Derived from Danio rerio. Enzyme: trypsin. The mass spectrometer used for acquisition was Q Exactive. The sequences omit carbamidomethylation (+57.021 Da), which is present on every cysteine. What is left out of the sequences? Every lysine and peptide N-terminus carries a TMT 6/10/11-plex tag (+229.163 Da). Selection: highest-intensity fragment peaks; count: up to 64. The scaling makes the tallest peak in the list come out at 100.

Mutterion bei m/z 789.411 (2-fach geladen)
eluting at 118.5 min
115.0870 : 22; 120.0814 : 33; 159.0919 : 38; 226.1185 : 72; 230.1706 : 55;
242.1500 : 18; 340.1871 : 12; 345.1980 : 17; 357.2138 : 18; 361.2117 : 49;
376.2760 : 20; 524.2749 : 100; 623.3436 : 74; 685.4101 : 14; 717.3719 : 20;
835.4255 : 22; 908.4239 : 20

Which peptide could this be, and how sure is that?
MYVPDSLWPQI, 0.99

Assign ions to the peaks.
  159.0919 imm(W)
  226.1185 internal PQ
  230.1706 tag ion
  242.1500 y2-18
  340.1871 y3-17
  357.2138 y3
  361.2117 b1
  524.2749 b2
  623.3436 b3
  835.4255 b5

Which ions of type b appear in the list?
b1, b2, b3 and b5.